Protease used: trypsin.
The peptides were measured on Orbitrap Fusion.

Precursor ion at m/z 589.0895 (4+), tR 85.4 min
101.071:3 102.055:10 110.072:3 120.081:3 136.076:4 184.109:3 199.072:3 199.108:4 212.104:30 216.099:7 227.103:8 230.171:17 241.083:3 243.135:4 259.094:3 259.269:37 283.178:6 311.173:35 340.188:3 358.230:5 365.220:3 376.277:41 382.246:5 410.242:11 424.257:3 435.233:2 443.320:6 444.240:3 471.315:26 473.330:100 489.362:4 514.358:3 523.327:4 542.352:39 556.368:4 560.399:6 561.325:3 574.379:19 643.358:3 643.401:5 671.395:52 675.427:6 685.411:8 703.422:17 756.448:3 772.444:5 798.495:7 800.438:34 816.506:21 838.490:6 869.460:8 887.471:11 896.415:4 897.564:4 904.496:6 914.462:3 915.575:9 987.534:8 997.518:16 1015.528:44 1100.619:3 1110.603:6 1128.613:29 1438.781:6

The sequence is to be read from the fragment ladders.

The precursor at m/z 589.0895, charge 4+, has a neutral mass of 2352.329 Da.

Series: y; read from: C-terminus; start: water plus a proton (19.018):
y1 376.277: +357.259 = K(+229.16)
y2 473.330: +97.053 = P
y3 574.379: +101.049 = T
y4 703.422: +129.043 = E
y5 816.506: +113.084 = L/I
y6 915.575: +99.069 = V
Remainder from the last y ion to MH+: 1437.76 = a gap that this step does not resolve

b ions, from the N-terminus, starting at a proton (1.007):
b? 358.230: +357.223 = a gap that could be Q, or A + G, after taking off the terminal +229.16
b? 471.315: +113.085 = L/I
b? 542.352: +71.037 = A
b? 671.395: +129.043 = E
b? 800.438: +129.043 = E
b? 887.471: +87.033 = S
b? 1015.528: +128.057 = Q
b? 1128.613: +113.085 = L/I
b? 1438.781: +310.168 = a gap that this step does not resolve

Sequence with mass gaps: {357.223}LAEESQL{310.168}VLETPK[TMT6plex]. Mass does not tell L from I, so L stands for either.

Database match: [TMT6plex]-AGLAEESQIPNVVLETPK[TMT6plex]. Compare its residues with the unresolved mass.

357.223 Da is [TMT6plex]-AG, whose residues add up to 357.222.
310.168 Da is PNV, whose residues add up to 310.164.
Calculated mass 2352.331 Da; observed 2352.329 Da.

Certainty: very strong, 99%
Fragment matches: 101.071 (imm(Q)), 102.055 (imm(E)), 184.109 (internal PN-CO), 199.108 (internal TP), 212.104 (internal PN), 216.099 (internal SQ), 230.171 (whole tag), 241.083 (internal EE-H2O), 243.135 (internal LE), 259.094 (internal EE), 311.173 (internal PNV), 358.230 (b2), 376.277 (y1), 410.242 (internal PNVV), 424.257 (internal IPNV), 443.320 (a3), 471.315 (b3), 473.330 (y2), 514.358 (a4), 523.327 (internal PNVVL), 542.352 (b4), 556.368 (y3-H2O), 574.379 (y3), 643.401 (a5), 671.395 (b5), 685.411 (y4-H2O), 703.422 (y4), 772.444 (a6), 798.495 (y5-H2O), 800.438 (b6), 816.506 (y5), 869.460 (b7-H2O), 887.471 (b7), 897.564 (y6-H2O), 915.575 (y6), 987.534 (a8), 997.518 (b8-H2O), 1015.528 (b8), 1100.619 (a9), 1110.603 (b9-H2O), 1128.613 (b9), 1438.781 (b12)